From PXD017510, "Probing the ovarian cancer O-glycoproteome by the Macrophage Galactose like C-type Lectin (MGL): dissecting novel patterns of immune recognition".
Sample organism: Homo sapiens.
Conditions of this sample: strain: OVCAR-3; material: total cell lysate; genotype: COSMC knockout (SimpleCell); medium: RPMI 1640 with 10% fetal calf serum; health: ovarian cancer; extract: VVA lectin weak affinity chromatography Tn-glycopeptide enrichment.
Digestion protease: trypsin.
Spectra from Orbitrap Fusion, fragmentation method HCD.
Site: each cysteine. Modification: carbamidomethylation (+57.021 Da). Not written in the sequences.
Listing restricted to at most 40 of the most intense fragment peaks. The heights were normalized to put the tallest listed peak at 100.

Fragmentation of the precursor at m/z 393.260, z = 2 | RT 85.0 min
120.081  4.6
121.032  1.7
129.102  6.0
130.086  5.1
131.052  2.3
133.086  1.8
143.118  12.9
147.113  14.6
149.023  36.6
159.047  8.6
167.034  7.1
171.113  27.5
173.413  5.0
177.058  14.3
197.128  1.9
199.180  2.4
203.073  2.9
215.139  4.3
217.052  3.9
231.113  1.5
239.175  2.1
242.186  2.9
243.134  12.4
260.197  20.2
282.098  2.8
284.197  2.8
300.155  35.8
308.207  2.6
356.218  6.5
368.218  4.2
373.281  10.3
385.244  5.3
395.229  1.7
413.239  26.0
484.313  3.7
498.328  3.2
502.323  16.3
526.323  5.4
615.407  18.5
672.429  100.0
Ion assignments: 147.113 -> y1 +K | 260.197 -> y2 +I | 373.281 -> y3 +I | 502.323 -> y4 +E | 615.407 -> y5 +I | 308.207 -> y5²⁺ | 672.429 -> y6 +G | 171.113 -> b2 +IG | 284.197 -> b3 +I | 413.239 -> b4 +E | 526.323 -> b5 +I | 129.102 -> y1-H2O | 130.086 -> y1-NH3 | 242.186 -> y2-H2O | 484.313 -> y4-H2O | 395.229 -> b4-H2O | 143.118 -> a2 | 385.244 -> a4 | 498.328 -> a5 | 215.139 -> internal IE-CO | 243.134 -> internal IE | 300.155 -> internal GIE | 356.218 -> internal IEI
Call: IGIEIIK (confidence 99%)
PTMs: none; Chemical formula: C37H68N8O10; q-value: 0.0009; Protein match: 60 kDa heat shock protein, mitochondrial (HSPD1, P10809); Species: Homo sapiens; Observed mass: 784.505 Da; Order not fixed by the main ion series: none